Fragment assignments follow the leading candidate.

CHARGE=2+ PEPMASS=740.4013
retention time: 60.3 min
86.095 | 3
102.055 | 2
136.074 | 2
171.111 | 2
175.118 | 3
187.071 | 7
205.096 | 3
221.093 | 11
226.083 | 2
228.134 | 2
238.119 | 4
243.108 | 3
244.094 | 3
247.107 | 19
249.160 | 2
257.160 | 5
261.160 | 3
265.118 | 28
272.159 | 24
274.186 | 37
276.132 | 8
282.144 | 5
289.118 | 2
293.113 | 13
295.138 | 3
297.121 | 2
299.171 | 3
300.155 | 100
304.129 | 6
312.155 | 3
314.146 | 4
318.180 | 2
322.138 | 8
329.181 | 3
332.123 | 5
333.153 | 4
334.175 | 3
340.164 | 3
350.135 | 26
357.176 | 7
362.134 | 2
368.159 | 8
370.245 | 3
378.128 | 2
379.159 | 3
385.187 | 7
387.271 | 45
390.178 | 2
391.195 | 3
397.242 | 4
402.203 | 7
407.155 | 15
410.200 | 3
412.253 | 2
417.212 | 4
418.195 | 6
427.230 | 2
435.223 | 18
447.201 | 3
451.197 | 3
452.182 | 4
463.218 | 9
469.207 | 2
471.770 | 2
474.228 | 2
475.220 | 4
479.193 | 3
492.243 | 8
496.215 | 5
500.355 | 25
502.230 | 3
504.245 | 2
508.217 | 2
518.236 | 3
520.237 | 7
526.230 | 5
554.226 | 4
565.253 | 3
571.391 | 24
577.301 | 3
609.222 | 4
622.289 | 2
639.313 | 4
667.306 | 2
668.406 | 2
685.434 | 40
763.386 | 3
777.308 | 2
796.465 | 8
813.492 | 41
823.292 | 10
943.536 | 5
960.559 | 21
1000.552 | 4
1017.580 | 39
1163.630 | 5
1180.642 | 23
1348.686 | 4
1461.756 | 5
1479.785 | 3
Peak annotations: 175.118 (y1+ +R); 274.186 (y2+ +V); 387.271 (y3+ +L); 500.355 (y4+ +L); 571.391 (y5+ +A); 685.434 (y6+ +N); 813.492 (y7+ +Q); 960.559 (y8+ +F); 1017.580 (y9+ +G); 1180.642 (y10+ +Y); 171.111 (b2+ +LG); 300.155 (b3+ +E); 463.218 (b4+ +Y); 520.237 (b5+ +G); 667.306 (b6+ +F); 257.160 (y2-NH3+); 370.245 (y3-NH3+); 668.406 (y6-NH3+); 796.465 (y7-NH3+); 943.536 (y8-NH3+); 1000.552 (y9-NH3+); 1348.686 (y12-H2O+); 282.144 (b3-H2O+); 502.230 (b5-H2O+); 272.159 (a3+); 435.223 (a4+); 492.243 (a5+); 639.313 (a6+); 1479.785 (precursor+); 187.071 (GE internal); 205.096 (GF internal); 221.093 (YG internal); 243.108 (QN internal); 265.118 (EY-CO internal); 276.132 (FQ internal); 293.113 (EY internal); 299.171 (NAL internal); 314.146 (QNA internal); 332.123 (GEY-H2O internal); 333.153 (GFQ internal); 350.135 (GEY internal); 368.159 (YGF internal); 390.178 (FQN internal); 407.155 (GEYG internal); 412.253 (NALL internal); 427.230 (QNAL internal); 447.201 (GFQN internal); 496.215 (YGFQ internal); 86.095 (L/I immonium); 102.055 (E immonium); 136.074 (Y immonium)
Candidate peptides:
#1 LGEYGFQNALLVR [weak]
#2 LGEYGFQNALIVR [weak]

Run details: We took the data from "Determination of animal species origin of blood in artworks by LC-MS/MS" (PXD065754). Experimental condition: extract: tryptic peptide digest. The protein sample was treated with trypsin for digestion. Acquired on timsTOF HT.